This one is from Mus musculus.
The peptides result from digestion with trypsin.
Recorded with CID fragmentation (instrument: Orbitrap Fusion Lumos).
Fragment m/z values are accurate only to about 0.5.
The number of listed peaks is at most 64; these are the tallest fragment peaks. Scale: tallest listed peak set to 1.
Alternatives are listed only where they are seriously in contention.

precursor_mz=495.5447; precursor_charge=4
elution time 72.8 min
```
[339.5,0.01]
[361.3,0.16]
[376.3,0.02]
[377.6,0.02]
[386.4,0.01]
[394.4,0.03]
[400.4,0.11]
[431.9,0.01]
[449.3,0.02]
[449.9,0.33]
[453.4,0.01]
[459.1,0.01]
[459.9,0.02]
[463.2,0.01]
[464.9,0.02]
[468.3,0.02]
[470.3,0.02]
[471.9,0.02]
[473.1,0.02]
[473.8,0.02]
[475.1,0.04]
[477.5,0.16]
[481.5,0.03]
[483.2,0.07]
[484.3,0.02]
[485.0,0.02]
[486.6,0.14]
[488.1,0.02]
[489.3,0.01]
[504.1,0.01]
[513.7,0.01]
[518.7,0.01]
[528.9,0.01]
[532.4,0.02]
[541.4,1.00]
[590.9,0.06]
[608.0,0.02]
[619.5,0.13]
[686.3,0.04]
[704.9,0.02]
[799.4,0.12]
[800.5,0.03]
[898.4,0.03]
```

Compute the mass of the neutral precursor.
By the relation M = (m/z − 1.00728) × 4, M is 1978.150 Da.

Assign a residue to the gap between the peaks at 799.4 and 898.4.
The distance between the peaks is 99.0, which fits the residue mass of valine (V), 99.1.

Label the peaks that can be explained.
361.3 = y7+++ | 394.4 = y8+++ | 400.4 = b5++ | 449.9 = b6++ | 532.4 = y7-H2O++ | 541.4 = y7++ | 590.9 = y8++ | 686.3 = b4 | 799.4 = b5 | 800.5 = b5 isotope | 898.4 = b6

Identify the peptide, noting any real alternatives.
[TMT6plex]-DILDIVPTEIHQK[TMT6plex]
Match probability: 99%